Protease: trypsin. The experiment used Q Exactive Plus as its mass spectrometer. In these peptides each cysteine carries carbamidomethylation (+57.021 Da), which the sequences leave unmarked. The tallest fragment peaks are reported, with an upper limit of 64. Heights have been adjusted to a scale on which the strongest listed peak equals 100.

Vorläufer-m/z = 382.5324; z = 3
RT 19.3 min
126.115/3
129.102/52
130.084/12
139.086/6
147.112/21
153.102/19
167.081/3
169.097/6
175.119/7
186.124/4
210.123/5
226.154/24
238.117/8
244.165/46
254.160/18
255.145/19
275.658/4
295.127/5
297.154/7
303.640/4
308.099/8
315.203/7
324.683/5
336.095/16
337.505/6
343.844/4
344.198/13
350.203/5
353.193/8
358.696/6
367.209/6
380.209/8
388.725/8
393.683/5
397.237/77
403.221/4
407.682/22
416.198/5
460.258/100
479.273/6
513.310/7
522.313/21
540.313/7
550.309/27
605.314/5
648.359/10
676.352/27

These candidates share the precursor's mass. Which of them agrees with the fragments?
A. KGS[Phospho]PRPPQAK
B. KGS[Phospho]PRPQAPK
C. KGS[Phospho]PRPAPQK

B = KGS[Phospho]PRPQAPK. b and y ions matched in the spectrum: 5 for A, 8 for B and 5 for C.

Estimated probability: 0.99
Fragment annotation:
mz,ion
460.258,y9-H3PO4++
397.237,y7++
129.102,y1-H2O+
244.165,y2+
550.309,int PRPQA
226.154,y2-H2O+
407.682,b7-NH3++
147.112,y1+
255.145,b3-H3PO4+
254.160,int PR
336.095,b3-NH3+
130.084,y1-NH3+
388.725,y7-NH3++
315.203,y3+
540.313,y5+
297.154,int PQA
367.209,b7-H3PO4++
169.097,b2-NH3+
479.273,int PRPQ
416.198,b7++
295.127,b5-NH3++
186.124,b2+
303.640,b5++